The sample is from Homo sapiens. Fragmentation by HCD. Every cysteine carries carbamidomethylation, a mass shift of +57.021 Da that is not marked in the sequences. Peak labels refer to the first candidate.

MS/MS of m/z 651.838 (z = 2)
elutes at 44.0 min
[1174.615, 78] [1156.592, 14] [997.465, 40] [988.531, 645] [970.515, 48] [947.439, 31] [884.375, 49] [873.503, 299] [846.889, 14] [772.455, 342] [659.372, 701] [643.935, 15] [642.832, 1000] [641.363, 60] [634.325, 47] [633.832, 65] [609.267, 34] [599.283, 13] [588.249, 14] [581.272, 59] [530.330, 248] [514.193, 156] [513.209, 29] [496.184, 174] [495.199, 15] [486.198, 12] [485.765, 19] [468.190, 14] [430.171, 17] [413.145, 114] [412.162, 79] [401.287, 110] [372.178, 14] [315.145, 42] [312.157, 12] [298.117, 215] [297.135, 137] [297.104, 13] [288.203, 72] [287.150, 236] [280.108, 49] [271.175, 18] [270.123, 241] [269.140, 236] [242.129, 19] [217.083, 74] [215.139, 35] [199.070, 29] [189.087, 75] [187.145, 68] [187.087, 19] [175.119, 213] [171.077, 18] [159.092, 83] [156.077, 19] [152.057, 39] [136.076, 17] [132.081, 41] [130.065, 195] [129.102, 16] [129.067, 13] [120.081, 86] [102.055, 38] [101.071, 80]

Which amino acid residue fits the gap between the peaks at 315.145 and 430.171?
With a residue mass of 115.027, aspartate (D) matches the gap of 115.026.

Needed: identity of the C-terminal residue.
Arginine, i.e. R.

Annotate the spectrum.
precursor-H2O 2+ at 642.83 | y(5) at 659.37 | y(8) at 988.53 | y(6) at 772.46 | y(7) at 873.50 | y(4) at 530.33 | a(2) at 287.15 | b(2)-NH3 at 298.12 | y(1) at 175.12 | b(4)-NH3 at 514.19 | b(2)-H2O at 297.14 | b(3)-NH3 at 413.15 | y(3) at 401.29 | W immonium at 159.09 | a(1) at 101.07 | b(3)-H2O at 412.16 | y(9) at 1174.62 | internal DT-CO at 189.09 | internal DT at 217.08 | y(2) at 288.20 | internal TI-CO at 187.15 | y(5)-H2O at 641.36 | b(7)-H2O at 884.38 | y(8)-H2O at 970.52 | b(2) at 315.15 | b(8)-H2O at 997.47 | E immonium at 102.06 | internal TI at 215.14 | internal DT-H2O at 199.07 | b(4)-H2O at 513.21 | y(8)-H2O 2+ at 485.77 | y(2)-NH3 at 271.18 | b(3) at 430.17 | internal IEE at 372.18 | y(9)-H2O at 1156.59

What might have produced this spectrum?
QWDTIEELIR
Match confidence: 0.99
Alternatives: none

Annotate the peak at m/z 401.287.
mz=401.287; ion=y(3); description=the last 3 residues (LIR), charge 1+

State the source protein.
2,4-dienoyl-CoA reductase [(3E)-enoyl-CoA-producing], mitochondrial (DECR1, Q16698), residues 321 to 330.